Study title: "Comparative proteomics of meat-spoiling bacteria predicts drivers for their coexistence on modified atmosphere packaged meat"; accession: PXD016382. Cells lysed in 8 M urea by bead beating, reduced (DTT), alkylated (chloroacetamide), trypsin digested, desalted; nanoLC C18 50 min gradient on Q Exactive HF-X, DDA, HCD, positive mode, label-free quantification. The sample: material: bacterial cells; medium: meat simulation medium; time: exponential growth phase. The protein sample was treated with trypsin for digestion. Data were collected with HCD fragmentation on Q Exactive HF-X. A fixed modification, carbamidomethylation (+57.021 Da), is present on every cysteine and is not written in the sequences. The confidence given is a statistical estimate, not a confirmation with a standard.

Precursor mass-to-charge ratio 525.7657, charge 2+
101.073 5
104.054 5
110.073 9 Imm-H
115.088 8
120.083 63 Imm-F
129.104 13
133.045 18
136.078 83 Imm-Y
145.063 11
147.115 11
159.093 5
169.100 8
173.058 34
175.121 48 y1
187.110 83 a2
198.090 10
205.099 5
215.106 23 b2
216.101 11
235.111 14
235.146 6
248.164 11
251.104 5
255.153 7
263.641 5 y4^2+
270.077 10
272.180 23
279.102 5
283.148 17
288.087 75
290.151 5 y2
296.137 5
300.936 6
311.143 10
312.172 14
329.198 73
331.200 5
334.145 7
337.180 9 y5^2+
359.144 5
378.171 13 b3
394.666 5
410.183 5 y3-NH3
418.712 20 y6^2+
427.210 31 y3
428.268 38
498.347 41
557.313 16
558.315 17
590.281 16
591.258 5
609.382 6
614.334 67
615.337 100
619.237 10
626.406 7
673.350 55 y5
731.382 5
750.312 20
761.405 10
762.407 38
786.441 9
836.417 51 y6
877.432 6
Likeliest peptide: DVYFVHDR
Probability correct: 90%
Alternative assignments: none in contention
Elemental formula: C48H67N13O14; Calculated mass: 1049.4930 Da; Mass error: +22.6 ppm; Share of listed intensity explained: 37%; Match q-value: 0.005; From protein: Ribosomal RNA small subunit methyltransferase G (rsmG, A0A1D2KFJ5); Protein positions: 120-127; Protein's organism: Brochothrix thermosphacta; Precursor neutral mass: 1049.517 Da